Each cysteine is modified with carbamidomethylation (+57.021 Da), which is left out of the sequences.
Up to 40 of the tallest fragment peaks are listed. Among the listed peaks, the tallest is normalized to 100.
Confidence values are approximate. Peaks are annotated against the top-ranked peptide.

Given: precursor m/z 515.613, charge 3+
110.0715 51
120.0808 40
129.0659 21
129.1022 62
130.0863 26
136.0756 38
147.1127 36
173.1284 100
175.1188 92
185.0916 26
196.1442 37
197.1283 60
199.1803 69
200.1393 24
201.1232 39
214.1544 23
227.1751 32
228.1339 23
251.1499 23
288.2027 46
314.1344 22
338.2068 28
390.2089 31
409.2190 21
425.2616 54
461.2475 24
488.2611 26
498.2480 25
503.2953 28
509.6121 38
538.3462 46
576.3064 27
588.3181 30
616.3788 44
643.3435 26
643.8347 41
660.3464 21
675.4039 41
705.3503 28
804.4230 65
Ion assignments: 175.12 = y1 +R | 288.20 = y2 +I | 425.26 = y3 +H | 538.35 = y4 +L | 675.40 = y5 +H | 338.21 = y5++ | 488.26 = y8++ +NGE | 588.32 = y10++ +SL | 643.34 = y11-H2O++ | 643.83 = y11-NH3++ | 214.15 = a2 | 509.61 = precursor-H2O+++ | 110.07 = H immonium
Top candidate: QIQSLNGEHLHIR - secure, 99%
PTMs: none | Chemical formula: C66H109N23O20 | Calculated mass: 1543.8219 Da | Matched intensity: 35% | Bond coverage: 7 of 12 | Protein match: Mitogen-activated protein kinase kinase kinase 14 (MAP3K14, Q99558) | Residues: 864-876 | Organism: Homo sapiens

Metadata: The biological source of the sample is Homo sapiens. Acquired with HCD fragmentation.